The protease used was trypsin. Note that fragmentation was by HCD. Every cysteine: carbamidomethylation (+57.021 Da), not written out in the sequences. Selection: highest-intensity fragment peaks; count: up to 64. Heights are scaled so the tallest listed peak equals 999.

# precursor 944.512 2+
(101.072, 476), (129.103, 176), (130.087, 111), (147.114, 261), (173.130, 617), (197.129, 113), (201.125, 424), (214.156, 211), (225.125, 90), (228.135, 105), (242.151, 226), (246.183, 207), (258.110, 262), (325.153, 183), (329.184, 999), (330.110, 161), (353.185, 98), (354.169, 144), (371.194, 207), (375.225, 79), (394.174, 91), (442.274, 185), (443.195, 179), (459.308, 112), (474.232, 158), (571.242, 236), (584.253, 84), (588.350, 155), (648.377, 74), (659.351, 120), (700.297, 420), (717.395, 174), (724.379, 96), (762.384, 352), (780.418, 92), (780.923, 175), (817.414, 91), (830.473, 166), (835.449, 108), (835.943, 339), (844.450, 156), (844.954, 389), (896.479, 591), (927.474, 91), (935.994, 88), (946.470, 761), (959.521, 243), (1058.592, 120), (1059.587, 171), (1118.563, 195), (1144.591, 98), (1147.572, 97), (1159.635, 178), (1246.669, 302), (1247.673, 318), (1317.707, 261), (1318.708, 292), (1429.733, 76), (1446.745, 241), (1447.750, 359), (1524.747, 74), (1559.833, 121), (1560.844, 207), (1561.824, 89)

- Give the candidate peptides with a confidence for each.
  TVQIEASTVEIEERGVK [0.99]

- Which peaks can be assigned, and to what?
  101.07	Q immonium
129.10	y1-18
130.09	y1-17
147.11	y1
173.13	a2
201.13	b2
214.16	internal QI-28
228.14	internal VQ
242.15	internal QI
246.18	y2
329.18	b3
353.19	internal QIE-18
371.19	internal QIE
442.27	b4
459.31	y4
588.35	y5
659.35	y12^2
717.40	y6
780.42	y14^2
830.47	y7
835.45	y15-18^2
835.94	y15-17^2
844.45	y15^2
935.99	precursor-17^2
959.52	y8
1058.59	y9
1159.64	y10
1246.67	y11
1247.67	y11 M+1
1317.71	y12
1318.71	y12 M+1
1429.73	b13
1446.75	y13
1447.75	y13 M+1
1559.83	y14
1560.84	y14 M+1